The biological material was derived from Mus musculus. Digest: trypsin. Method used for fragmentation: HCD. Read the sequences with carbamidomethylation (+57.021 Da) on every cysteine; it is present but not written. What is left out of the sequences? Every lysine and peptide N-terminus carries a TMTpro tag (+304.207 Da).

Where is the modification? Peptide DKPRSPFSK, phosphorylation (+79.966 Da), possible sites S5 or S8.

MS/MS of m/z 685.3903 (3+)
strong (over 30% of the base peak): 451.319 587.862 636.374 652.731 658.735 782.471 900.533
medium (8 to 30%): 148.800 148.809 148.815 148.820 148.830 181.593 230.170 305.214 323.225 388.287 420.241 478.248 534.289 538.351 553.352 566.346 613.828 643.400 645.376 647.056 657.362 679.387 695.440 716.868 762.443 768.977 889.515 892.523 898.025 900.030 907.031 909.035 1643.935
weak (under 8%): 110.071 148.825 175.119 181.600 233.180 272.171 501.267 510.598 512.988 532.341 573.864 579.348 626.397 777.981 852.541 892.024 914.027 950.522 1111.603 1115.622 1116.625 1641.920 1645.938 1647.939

Checked against y2 at 538.351 and y4 at 782.471: S5 fits, no fit for S8. The residue carrying it is S5: DKPRS[+79.9663]PFSK.

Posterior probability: 99%
Annotated peaks: 305.21: cleaved tag, 420.24: b1, 451.32: y1, 538.35: y2, 553.35: b4^2, 587.86: b5-H3PO4^2, 652.73: parent-H3PO4^3, 679.39: parent-H2O^3, 768.98: y8-H3PO4^2, 782.47: y4, 852.54: b2